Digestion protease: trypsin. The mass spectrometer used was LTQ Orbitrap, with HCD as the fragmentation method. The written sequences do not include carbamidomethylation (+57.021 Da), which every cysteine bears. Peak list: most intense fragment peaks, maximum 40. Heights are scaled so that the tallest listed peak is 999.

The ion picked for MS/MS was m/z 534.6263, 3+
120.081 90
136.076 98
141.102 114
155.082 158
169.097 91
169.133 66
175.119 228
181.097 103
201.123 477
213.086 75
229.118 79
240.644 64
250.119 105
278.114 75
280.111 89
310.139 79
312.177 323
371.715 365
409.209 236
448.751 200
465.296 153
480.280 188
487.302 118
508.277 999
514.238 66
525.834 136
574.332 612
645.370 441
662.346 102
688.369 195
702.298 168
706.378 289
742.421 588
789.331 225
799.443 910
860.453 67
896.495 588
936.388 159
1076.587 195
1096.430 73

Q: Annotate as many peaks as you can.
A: 175.119 y1, 487.302 y4, 574.332 y5, 645.370 y6, 742.421 y7, 371.715 y7(2+), 799.443 y8, 896.495 y9, 448.751 y9(2+), 409.209 b4, 508.277 b5, 706.378 b7, 860.453 b9, 1076.587 y11-H2O, 688.369 b7-H2O, 169.133 a2, 480.280 a5, 141.102 internal-PA-CO, 155.082 internal-PG, 169.097 internal-PA, 213.086 internal-PD, 310.139 internal-PDP

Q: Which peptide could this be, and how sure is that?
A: [+28.0313]-APDPVPTPGPASAQLR, probability 0.90

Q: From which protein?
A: Acyl-CoA (8-3)-desaturase (Fads1, Q920L1), residues 2 to 17.

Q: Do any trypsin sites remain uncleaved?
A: The peptide contains none.

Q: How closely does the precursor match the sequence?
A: Error in ppm: -0.1 (calculated m/z 534.6264).

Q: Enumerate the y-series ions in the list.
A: y1, y4, y5, y6, y7, y8 and y9.